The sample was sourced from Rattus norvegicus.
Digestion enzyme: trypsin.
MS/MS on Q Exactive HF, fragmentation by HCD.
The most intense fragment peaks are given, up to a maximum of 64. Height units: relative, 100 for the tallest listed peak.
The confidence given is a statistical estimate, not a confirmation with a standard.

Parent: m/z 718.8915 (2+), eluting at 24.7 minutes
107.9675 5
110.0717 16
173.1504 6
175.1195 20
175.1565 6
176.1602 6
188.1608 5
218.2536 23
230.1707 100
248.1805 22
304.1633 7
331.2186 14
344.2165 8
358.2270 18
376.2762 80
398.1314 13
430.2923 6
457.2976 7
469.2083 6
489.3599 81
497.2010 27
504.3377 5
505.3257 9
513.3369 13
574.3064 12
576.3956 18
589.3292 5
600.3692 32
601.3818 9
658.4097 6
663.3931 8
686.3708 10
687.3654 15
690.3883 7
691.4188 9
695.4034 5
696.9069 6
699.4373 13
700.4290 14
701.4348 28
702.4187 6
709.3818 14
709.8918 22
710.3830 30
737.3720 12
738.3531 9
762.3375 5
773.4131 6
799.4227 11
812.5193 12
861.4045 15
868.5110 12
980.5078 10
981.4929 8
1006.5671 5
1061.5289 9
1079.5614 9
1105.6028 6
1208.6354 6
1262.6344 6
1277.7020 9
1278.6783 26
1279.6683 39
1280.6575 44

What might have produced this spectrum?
{"(+229.16)-QVC(+57.02)EDSLK(+229.16)": "90%"}

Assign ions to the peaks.
230.1707 is cleaved tag, 358.2270 is b1, 376.2762 is y1, 457.2976 is b2, 489.3599 is y2, 576.3956 is y3, 589.3292 is a3, 691.4188 is y4, 709.8918 is precursor-H2O 2+, 710.3830 is precursor-NH3 2+, 861.4045 is b5, 980.5078 is y6, 1061.5289 is b7, 1079.5614 is y7

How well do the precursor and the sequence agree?
Since the calculated m/z is 718.8946, the error works out to -4.3 ppm.

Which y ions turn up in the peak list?
y1, y2, y3, y4, y6 and y7.